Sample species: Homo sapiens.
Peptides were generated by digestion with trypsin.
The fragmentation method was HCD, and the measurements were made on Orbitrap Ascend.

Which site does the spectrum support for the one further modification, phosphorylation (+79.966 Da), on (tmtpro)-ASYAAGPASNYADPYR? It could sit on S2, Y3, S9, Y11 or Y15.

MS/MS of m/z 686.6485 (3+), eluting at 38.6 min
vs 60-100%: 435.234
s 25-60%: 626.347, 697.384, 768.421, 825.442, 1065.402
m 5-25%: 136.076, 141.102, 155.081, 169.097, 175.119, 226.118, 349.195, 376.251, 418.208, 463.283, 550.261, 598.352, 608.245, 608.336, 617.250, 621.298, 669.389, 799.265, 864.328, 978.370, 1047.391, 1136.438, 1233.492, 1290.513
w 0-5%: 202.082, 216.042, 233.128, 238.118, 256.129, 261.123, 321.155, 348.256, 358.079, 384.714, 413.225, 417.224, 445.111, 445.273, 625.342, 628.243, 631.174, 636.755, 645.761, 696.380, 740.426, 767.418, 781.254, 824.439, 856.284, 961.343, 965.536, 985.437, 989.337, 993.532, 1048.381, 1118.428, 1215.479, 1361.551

The location is Y11: (tmtpro)-ASYAAGPASNY(ph)ADPYR. The observation of y6 at 864.328 and y7 at 978.370 is consistent with Y11 and inconsistent with S9. Putting the modification on Y11 matches y3 at 435.234, y4 at 550.261 and y5 at 621.298; putting it on Y15 does not. A fit to b4 at 697.384, b6 at 825.442 and y8 at 1065.402 is obtained with Y11 and not with Y3.

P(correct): 0.99
Fragment annotation:
175.119 y1
435.234 y3
550.261 y4
621.298 y5
864.328 y6
978.370 y7
1065.402 y8
1136.438 y9
1233.492 y10
617.250 y10^2
1290.513 y11
645.761 y11^2
1361.551 y12
376.251 b1
463.283 b2
626.347 b3
697.384 b4
768.421 b5
825.442 b6
993.532 b8
321.155 y2-17
417.224 y3-18
418.208 y3-17
961.343 y7-17
1047.391 y8-18
1048.381 y8-17
1118.428 y9-18
1215.479 y10-18
608.245 y10-18^2
636.755 y11-18^2
445.273 b2-18
608.336 b3-18
348.256 a1
598.352 a3
669.389 a4
740.426 a5
965.536 a8
141.102 internal PA-28
155.081 internal GP
169.097 internal PA
202.082 internal SN
226.118 internal AGP
233.128 internal PY-28
238.118 internal PAS-18
256.129 internal PAS
261.123 internal PY
358.079 internal NY(ph)
445.111 internal SNY(ph)
136.076 Y immonium
216.042 Y(ph) immonium